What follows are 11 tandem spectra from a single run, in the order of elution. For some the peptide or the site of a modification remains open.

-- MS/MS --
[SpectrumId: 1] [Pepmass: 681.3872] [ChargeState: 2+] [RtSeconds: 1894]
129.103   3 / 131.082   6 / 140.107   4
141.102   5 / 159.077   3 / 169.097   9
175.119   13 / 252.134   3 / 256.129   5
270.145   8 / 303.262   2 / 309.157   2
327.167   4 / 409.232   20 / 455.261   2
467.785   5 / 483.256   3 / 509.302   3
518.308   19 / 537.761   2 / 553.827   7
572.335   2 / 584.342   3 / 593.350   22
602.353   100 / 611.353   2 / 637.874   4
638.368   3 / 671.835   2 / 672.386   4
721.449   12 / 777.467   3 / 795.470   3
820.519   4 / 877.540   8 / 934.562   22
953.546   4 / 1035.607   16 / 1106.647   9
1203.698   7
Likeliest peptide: SAPATGGVKK[Propionyl]PHR
Match confidence: fairly confident, 90%
Calculated monoisotopic mass: 1360.7575 Da
Ions assigned: 175.12 -> y1 | 409.23 -> y3 | 593.35 -> y4 | 721.45 -> y5 | 820.52 -> y6 | 877.54 -> y7 | 934.56 -> y8 | 467.79 -> y8 2+ | 1035.61 -> y9 | 518.31 -> y9 2+ | 1106.65 -> y10 | 553.83 -> y10 2+ | 1203.70 -> y11 | 602.35 -> y11 2+ | 637.87 -> y12 2+ | 159.08 -> b2 | 256.13 -> b3 | 327.17 -> b4 | 953.55 -> b10 | 509.30 -> y9-H2O 2+ | 309.16 -> b4-H2O | 131.08 -> a2 | 672.39 -> precursor-H2O 2+ | 141.10 -> internal-AP-CO | 169.10 -> internal-AP | 252.13 -> internal-PAT-H2O | 270.15 -> internal-PAT | 483.26 -> internal-PATGGV

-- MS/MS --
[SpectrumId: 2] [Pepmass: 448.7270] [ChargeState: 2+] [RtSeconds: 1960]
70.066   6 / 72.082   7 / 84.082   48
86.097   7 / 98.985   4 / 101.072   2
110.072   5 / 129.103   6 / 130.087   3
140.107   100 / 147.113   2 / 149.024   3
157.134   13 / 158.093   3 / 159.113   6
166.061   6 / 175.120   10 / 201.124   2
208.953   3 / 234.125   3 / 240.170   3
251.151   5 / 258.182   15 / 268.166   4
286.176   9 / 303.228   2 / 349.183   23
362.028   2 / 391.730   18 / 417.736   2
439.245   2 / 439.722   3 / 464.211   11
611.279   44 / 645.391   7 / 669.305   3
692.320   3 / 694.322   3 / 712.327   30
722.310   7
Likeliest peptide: K[Propionyl]TFDSSR
Match confidence: fairly confident, 90%
Calculated monoisotopic mass: 895.4399 Da
Protein: Zinc finger C2HC domain-containing protein 1A (ZC2HC1A, Q96GY0)
Ions assigned: 175.12 -> y1 | 349.18 -> y3 | 464.21 -> y4 | 611.28 -> y5 | 712.33 -> y6 | 286.18 -> b2 | 158.09 -> y1-NH3 | 694.32 -> y6-H2O | 268.17 -> b2-H2O | 157.13 -> a1 | 258.18 -> a2 | 439.72 -> precursor-H2O 2+

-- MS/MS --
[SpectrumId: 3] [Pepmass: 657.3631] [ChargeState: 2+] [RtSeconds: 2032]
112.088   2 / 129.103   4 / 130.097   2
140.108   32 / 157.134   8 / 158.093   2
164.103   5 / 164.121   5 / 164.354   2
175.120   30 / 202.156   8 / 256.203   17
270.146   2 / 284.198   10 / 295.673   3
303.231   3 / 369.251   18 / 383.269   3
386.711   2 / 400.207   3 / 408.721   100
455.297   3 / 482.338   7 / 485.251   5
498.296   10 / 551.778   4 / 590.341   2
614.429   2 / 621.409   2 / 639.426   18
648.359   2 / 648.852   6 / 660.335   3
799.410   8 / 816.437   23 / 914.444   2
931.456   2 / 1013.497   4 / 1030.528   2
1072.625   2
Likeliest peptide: K[Propionyl]VVDPETGRTR
Match confidence: leaning, 75%
Close rivals: [Propionyl]-KVVDPETGRTR, doubtful, 5%
Protein: ADP-ribosylation factor-like protein 6-interacting protein 4 (ARL6IP4, Q66PJ3)
Ions assigned for the first candidate: 175.12 -> y1 | 590.34 -> y5 | 295.67 -> y5 2+ | 816.44 -> y7 | 408.72 -> y7 2+ | 931.46 -> y8 | 1030.53 -> y9 | 284.20 -> b2 | 383.27 -> b3 | 498.30 -> b4 | 158.09 -> y1-NH3 | 799.41 -> y7-NH3 | 400.21 -> y7-NH3 2+ | 914.44 -> y8-NH3 | 1013.50 -> y9-NH3 | 157.13 -> a1 | 256.20 -> a2 | 648.36 -> precursor-H2O 2+ | 648.85 -> precursor-NH3 2+ | 112.09 -> immonium R-NH3

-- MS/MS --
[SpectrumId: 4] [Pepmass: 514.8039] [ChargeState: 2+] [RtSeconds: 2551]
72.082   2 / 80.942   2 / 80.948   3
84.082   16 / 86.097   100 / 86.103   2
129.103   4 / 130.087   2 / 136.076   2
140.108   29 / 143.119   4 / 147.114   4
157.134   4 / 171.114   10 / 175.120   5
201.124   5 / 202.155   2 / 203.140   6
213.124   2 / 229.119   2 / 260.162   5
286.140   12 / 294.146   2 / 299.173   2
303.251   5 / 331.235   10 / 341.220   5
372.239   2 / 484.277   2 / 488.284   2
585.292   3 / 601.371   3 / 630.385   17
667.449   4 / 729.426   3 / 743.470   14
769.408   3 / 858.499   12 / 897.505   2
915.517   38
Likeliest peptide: IGDLDK[Propionyl]K[Propionyl]K
Match confidence: fairly confident, 90%
Calculated monoisotopic mass: 1027.5914 Da
Protein: Gamma-aminobutyric acid receptor-associated protein (GABARAP, O95166)
Ions assigned: 147.11 -> y1 | 331.24 -> y2 | 630.39 -> y4 | 743.47 -> y5 | 372.24 -> y5 2+ | 858.50 -> y6 | 915.52 -> y7 | 171.11 -> b2 | 286.14 -> b3 | 129.10 -> y1-H2O | 130.09 -> y1-NH3 | 897.51 -> y7-H2O | 143.12 -> a2 | 201.12 -> internal-DL-CO | 229.12 -> internal-DL | 484.28 -> internal-DK[Propionyl]K[Propionyl] | 84.08 -> immonium K-NH3 | 86.10 -> immonium L/I

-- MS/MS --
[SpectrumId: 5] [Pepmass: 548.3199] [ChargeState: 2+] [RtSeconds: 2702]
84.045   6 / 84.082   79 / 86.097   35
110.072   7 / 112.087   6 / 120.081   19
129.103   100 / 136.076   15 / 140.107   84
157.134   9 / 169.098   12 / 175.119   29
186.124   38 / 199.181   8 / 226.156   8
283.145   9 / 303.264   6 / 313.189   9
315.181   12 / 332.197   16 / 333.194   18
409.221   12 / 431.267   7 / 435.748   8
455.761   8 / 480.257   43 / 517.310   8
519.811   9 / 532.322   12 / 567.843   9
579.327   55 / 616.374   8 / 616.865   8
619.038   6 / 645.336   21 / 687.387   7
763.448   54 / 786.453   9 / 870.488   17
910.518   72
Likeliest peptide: GKFK[Propionyl]VASFR
Match confidence: fairly confident, 90%
Calculated monoisotopic mass: 1094.6237 Da
Protein: Phosphatidylethanolamine-binding protein 1 (PEBP1, P30086)
Ions assigned: 175.12 -> y1 | 409.22 -> y3 | 480.26 -> y4 | 579.33 -> y5 | 763.45 -> y6 | 910.52 -> y7 | 455.76 -> y7 2+ | 519.81 -> y8 2+ | 186.12 -> b2 | 333.19 -> b3 | 517.31 -> b4 | 169.10 -> b2-NH3 | 315.18 -> b3-H2O | 332.20 -> internal-FK[Propionyl] | 431.27 -> internal-FK[Propionyl]V | 84.08 -> immonium K-NH3 | 112.09 -> immonium R-NH3 | 120.08 -> immonium F

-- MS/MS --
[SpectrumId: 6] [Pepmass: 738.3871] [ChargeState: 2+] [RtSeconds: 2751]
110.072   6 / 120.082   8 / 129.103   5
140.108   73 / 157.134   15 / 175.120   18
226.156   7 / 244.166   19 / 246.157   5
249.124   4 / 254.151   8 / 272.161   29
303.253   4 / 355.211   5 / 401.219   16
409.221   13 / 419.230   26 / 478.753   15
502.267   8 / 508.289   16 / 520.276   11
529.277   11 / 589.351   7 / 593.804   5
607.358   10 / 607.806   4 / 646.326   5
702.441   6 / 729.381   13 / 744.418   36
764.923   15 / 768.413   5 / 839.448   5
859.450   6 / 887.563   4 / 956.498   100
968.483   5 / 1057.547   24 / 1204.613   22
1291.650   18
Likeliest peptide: K[Propionyl]SFTPDHVVYAR
Match confidence: tentative, 45%
Close rivals: [Propionyl]-KSFTPDHVVYAR, tentative, 45%
Protein: Caveolae-associated protein 1 (CAVIN1, Q6NZI2)
Ions assigned for the first candidate: 175.12 -> y1 | 246.16 -> y2 | 409.22 -> y3 | 508.29 -> y4 | 607.36 -> y5 | 744.42 -> y6 | 859.45 -> y7 | 956.50 -> y8 | 478.75 -> y8 2+ | 1057.55 -> y9 | 529.28 -> y9 2+ | 1204.61 -> y10 | 1291.65 -> y11 | 646.33 -> y11 2+ | 272.16 -> b2 | 419.23 -> b3 | 520.28 -> b4 | 968.48 -> b8 | 593.80 -> y10-H2O 2+ | 254.15 -> b2-H2O | 401.22 -> b3-H2O | 502.27 -> b4-H2O | 157.13 -> a1 | 244.17 -> a2 | 729.38 -> precursor-H2O 2+ | 249.12 -> internal-FT | 110.07 -> immonium H | 120.08 -> immonium F

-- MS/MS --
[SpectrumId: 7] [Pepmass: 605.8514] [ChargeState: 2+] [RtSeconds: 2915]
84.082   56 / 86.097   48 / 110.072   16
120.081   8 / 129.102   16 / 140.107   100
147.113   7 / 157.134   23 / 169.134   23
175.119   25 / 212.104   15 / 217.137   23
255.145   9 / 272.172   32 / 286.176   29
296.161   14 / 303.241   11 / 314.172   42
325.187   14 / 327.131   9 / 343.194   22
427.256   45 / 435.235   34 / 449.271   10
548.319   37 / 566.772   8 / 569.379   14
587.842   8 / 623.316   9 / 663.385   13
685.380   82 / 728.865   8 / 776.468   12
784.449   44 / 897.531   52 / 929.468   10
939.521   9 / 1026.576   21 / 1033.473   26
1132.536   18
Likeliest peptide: K[Propionyl]ELVHLYPR
Match confidence: leaning, 80%
Close rivals: [Propionyl]-KELVHLYPR, doubtful, 10%
Protein: Serine--tRNA ligase, mitochondrial (SARS2, Q9NP81)
Ions assigned for the first candidate: 175.12 -> y1 | 272.17 -> y2 | 435.24 -> y3 | 548.32 -> y4 | 685.38 -> y5 | 343.19 -> y5 2+ | 784.45 -> y6 | 897.53 -> y7 | 449.27 -> y7 2+ | 1026.58 -> y8 | 314.17 -> b2 | 427.26 -> b3 | 663.39 -> b5 | 776.47 -> b6 | 255.15 -> y2-NH3 | 296.16 -> b2-H2O | 157.13 -> a1 | 286.18 -> a2 | 86.10 -> immonium L/I | 110.07 -> immonium H

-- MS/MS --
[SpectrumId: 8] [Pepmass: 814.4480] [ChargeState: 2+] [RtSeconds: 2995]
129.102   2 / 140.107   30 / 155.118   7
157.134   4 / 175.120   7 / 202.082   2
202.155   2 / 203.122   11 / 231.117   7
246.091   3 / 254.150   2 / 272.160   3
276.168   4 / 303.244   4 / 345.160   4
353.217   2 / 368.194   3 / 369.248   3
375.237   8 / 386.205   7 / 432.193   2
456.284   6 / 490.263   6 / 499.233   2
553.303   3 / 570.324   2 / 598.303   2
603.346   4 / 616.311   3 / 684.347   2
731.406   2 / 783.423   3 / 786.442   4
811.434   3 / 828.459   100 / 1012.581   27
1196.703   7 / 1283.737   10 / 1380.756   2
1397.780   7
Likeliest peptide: VMNSK[Propionyl]K[Propionyl]PQLDVTR
Match confidence: fairly confident, 90%
Calculated monoisotopic mass: 1626.8763 Da
Protein: Ribosome biogenesis regulatory protein homolog (RRS1, Q15050)
Ions assigned: 175.12 -> y1 | 276.17 -> y2 | 375.24 -> y3 | 490.26 -> y4 | 603.35 -> y5 | 731.41 -> y6 | 828.46 -> y7 | 1012.58 -> y8 | 1196.70 -> y9 | 1283.74 -> y10 | 1397.78 -> y11 | 231.12 -> b2 | 345.16 -> b3 | 432.19 -> b4 | 616.31 -> b5 | 811.43 -> y7-NH3 | 1380.76 -> y11-NH3 | 598.30 -> b5-H2O | 203.12 -> a2 | 202.08 -> internal-NS | 246.09 -> internal-MN | 254.15 -> internal-SK[Propionyl]-H2O | 272.16 -> internal-SK[Propionyl] | 368.19 -> internal-NSK[Propionyl]-H2O | 369.25 -> internal-K[Propionyl]K[Propionyl] | 386.21 -> internal-NSK[Propionyl] | 456.28 -> internal-SK[Propionyl]K[Propionyl] | 553.30 -> internal-PQLDV | 570.32 -> internal-NSK[Propionyl]K[Propionyl]

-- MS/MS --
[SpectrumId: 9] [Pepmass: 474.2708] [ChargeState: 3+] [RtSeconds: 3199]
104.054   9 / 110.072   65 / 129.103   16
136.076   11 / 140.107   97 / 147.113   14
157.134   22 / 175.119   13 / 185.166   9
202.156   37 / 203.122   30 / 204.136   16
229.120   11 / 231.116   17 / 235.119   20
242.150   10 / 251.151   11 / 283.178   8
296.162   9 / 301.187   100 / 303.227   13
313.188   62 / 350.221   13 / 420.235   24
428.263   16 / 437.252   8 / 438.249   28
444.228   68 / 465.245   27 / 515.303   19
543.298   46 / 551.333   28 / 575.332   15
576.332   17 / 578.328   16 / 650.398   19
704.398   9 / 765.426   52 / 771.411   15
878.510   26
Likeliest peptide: K[Propionyl]QMVIDVLHPGK
Match confidence: tentative, 45%
Close rivals: [Propionyl]-KQMVIDVLHPGK, tentative, 40%
Protein: Small ribosomal subunit protein eS24 (RPS24, P62847)
Ions assigned for the first candidate: 147.11 -> y1 | 204.14 -> y2 | 301.19 -> y3 | 438.25 -> y4 | 551.33 -> y5 | 650.40 -> y6 | 765.43 -> y7 | 878.51 -> y8 | 313.19 -> b2 | 444.23 -> b3 | 543.30 -> b4 | 771.41 -> b6 | 129.10 -> y1-H2O | 283.18 -> y3-H2O | 420.24 -> y4-H2O | 296.16 -> b2-NH3 | 157.13 -> a1 | 515.30 -> a4 | 203.12 -> internal-MV-CO | 229.12 -> internal-ID | 231.12 -> internal-MV | 235.12 -> internal-HP | 251.15 -> internal-LH | 350.22 -> internal-VLH | 465.25 -> internal-DVLH | 104.05 -> immonium M | 110.07 -> immonium H

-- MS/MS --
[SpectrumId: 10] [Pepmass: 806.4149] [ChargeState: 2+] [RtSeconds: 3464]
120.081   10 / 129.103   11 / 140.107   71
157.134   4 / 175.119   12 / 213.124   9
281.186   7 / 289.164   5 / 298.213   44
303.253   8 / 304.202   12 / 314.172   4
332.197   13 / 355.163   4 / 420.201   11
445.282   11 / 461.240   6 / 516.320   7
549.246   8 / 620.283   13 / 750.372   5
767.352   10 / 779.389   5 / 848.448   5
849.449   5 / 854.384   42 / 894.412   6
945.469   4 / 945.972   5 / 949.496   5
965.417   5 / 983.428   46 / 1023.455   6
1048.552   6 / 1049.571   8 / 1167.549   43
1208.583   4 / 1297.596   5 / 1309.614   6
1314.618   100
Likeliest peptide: IK[Propionyl]FK[Propionyl]ESFAEMNR
Match confidence: fairly confident, 90%
Calculated monoisotopic mass: 1610.8127 Da
Protein: Cytochrome c oxidase subunit 4 isoform 1, mitochondrial (COX4I1, P13073)
Ions assigned: 175.12 -> y1 | 289.16 -> y2 | 420.20 -> y3 | 549.25 -> y4 | 620.28 -> y5 | 767.35 -> y6 | 854.38 -> y7 | 983.43 -> y8 | 1167.55 -> y9 | 1314.62 -> y10 | 298.21 -> b2 | 445.28 -> b3 | 965.42 -> y8-H2O | 1297.60 -> y10-NH3 | 281.19 -> b2-NH3 | 304.20 -> internal-K[Propionyl]F-CO | 314.17 -> internal-K[Propionyl]E | 332.20 -> internal-K[Propionyl]F | 461.24 -> internal-FK[Propionyl]E | 516.32 -> internal-K[Propionyl]FK[Propionyl] | 120.08 -> immonium F

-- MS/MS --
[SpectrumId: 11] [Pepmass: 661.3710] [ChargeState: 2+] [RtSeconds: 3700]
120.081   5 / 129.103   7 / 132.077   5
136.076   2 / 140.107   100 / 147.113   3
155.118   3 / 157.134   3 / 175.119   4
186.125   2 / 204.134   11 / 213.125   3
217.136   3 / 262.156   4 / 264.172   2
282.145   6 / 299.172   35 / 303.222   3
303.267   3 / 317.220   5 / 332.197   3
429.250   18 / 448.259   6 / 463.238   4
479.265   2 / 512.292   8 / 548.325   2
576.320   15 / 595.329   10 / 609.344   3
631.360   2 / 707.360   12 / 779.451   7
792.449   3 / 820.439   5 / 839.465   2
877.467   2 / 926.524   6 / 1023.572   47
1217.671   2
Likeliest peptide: NK[Propionyl]PFK[Propionyl]FMLGK
Match confidence: fairly confident, 90%
Calculated monoisotopic mass: 1320.7264 Da
Ions assigned: 147.11 -> y1 | 204.13 -> y2 | 317.22 -> y3 | 448.26 -> y4 | 595.33 -> y5 | 779.45 -> y6 | 926.52 -> y7 | 1023.57 -> y8 | 512.29 -> y8 2+ | 299.17 -> b2 | 129.10 -> y1-H2O | 186.13 -> y2-H2O | 282.15 -> b2-NH3 | 332.20 -> internal-FK[Propionyl] | 429.25 -> internal-K[Propionyl]PF | 463.24 -> internal-K[Propionyl]FM | 479.27 -> internal-FK[Propionyl]F | 576.32 -> internal-PFK[Propionyl]F | 707.36 -> internal-PFK[Propionyl]FM | 120.08 -> immonium F

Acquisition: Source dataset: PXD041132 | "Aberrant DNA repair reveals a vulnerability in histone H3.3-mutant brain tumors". Material from Homo sapiens was analysed. The proteins had been digested by trypsin. Fragmentation was carried out by HCD, with Q Exactive HF as the instrument.